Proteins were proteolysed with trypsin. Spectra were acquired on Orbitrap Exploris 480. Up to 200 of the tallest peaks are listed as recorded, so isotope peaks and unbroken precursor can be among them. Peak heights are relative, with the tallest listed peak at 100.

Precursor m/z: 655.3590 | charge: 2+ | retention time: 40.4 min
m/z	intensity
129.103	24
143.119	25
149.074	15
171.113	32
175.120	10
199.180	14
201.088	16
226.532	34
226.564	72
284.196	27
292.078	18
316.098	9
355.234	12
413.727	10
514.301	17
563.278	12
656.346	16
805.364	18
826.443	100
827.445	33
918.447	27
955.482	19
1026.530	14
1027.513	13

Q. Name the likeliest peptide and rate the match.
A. AVLAEPSQPEIR
Estimated confidence: confident

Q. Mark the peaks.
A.
* 826.443 = y7
* 827.445 = y7 M+1
* 171.113 = b2
* 284.196 = b3
* 143.119 = a2
* 955.482 = y8
* 514.301 = y4
* 201.088 = internal-AE
* 1026.530 = y9
* 355.234 = b4
* 175.120 = y1
* 413.727 = y7²⁺